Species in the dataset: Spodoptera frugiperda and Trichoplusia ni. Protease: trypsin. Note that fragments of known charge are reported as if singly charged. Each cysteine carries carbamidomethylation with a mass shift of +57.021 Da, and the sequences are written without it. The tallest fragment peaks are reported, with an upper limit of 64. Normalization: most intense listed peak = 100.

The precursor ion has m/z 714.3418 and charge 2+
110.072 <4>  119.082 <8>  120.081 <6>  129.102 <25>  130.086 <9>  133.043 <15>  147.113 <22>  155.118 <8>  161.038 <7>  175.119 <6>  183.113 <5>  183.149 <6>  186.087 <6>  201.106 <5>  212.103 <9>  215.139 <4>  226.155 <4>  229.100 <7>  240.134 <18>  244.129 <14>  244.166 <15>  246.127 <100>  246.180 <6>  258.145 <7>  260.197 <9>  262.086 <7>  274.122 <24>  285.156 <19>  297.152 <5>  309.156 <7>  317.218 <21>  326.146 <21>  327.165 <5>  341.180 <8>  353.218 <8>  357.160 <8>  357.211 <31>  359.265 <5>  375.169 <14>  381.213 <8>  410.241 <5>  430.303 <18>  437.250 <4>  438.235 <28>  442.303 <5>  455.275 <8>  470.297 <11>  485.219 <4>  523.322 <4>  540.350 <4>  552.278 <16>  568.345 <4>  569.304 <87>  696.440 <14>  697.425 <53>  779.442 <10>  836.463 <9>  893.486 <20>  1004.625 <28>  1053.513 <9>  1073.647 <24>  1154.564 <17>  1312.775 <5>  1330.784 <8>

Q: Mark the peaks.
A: 147.113 (y1), 244.166 (y2), 569.304 (y5), 779.442 (y7), 836.463 (y8), 893.486 (y9), 1053.513 (y10), 1154.564 (y11), 274.122 (b2), 375.169 (b3), 129.102 (y1-H2O), 130.086 (y1-NH3), 226.155 (y2-H2O), 341.180 (y3-NH3), 552.278 (y5-NH3), 357.160 (b3-H2O), 133.043 (a1), 246.127 (a2), 212.103 (int. PN), 215.139 (int. IT), 262.086 (int. TC), 326.146 (int. PNN)

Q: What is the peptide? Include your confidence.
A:
1. CITCGGPIPNNPK (99%)

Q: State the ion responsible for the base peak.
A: The ion a2 gives the peak at m/z 246.127; it corresponds to the first 2 residues (CI), charge 1+, minus CO.

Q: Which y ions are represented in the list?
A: y1, y2, y5, y7, y8, y9, y10 and y11.

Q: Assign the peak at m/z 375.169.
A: For m/z 375.169, the assignment is b3: the first 3 residues (CIT), charge 1+.